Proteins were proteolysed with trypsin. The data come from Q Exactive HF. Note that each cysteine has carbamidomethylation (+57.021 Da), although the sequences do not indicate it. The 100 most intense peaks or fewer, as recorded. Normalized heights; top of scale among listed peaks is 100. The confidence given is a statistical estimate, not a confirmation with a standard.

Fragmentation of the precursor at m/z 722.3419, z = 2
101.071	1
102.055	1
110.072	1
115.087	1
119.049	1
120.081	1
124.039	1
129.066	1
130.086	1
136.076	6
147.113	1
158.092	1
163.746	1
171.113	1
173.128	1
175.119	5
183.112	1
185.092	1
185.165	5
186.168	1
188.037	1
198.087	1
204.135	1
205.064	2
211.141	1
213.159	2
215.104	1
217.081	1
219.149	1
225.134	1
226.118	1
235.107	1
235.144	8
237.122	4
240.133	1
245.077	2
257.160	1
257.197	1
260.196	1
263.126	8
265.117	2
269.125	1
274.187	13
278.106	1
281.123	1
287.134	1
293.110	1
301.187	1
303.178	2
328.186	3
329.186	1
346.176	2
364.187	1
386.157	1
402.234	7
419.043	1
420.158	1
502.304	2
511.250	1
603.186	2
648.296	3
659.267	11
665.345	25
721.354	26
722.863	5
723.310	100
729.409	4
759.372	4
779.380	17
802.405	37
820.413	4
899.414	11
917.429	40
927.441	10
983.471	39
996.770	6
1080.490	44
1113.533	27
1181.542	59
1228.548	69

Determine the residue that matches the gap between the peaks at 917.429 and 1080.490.
gap=163.061; residue=tyrosine (Y); residue mass=163.063

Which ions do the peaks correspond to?
* 1181.542 = y10
* 1080.490 = y9
* 917.429 = y8
* 802.405 = y7
* 274.187 = y2
* 899.414 = y8-H2O
* 235.144 = a2
* 136.076 = Y immonium
* 175.119 = y1
* 237.122 = int. YT-CO
* 328.186 = int. LDV
* 346.176 = b3-H2O
* 265.117 = int. YT
* 364.187 = b3
* 329.186 = int. LDV M+1
* 257.160 = y2-NH3
* 158.092 = y1-NH3
* 215.104 = int. DV
* 102.055 = E immonium

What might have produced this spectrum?
1. VYTYDGNELDVR - 0.99

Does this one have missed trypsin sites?
None.

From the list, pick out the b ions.
b3.

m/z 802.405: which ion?
m/z 802.405 is identified as y7, representing the last 7 residues (GNELDVR), charge 1+.